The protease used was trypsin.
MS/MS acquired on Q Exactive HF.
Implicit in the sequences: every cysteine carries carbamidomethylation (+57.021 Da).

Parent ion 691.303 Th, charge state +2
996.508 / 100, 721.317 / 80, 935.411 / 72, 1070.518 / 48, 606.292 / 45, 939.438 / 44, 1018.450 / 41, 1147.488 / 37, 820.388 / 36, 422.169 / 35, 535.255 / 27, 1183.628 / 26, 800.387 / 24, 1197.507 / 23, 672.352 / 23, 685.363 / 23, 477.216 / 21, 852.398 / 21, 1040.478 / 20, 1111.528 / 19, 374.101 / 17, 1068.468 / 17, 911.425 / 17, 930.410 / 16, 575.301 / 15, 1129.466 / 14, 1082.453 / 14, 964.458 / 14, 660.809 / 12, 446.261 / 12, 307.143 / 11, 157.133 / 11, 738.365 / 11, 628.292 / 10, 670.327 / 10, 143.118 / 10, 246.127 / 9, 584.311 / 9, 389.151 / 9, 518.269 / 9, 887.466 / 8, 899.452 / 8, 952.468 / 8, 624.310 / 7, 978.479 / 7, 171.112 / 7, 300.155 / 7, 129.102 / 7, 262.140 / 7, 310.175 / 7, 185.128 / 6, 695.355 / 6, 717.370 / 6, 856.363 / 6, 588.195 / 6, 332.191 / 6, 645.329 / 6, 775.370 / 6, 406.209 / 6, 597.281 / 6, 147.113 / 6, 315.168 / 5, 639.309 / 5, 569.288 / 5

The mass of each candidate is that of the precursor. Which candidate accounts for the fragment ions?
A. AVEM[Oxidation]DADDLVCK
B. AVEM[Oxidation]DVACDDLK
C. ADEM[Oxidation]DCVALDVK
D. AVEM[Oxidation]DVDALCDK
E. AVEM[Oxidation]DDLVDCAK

D. Tally of matched b and y ions: 8 for A, 7 for B, 1 for C, 11 for D and 6 for E.

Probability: 99%
Assigned peaks: 129.102 [y1-H2O], 143.118 [a2], 147.113 [y1], 171.112 [b2], 262.140 [y2], 300.155 [b3], 389.151 [int. LCD], 422.169 [y3], 535.255 [y4], 606.292 [y5], 721.317 [y6], 820.388 [y7], 935.411 [y8], 1018.450 [y9-CH4SO], 1082.453 [y9], 1147.488 [y10-CH4SO]
Probable second peptide in the scan: ALEESNYELEGK, charge 2, m/z 691.33; its peaks: 185.128 [b2], 446.261 [y4], 575.301 [y5], 738.365 [y6], 939.438 [y8]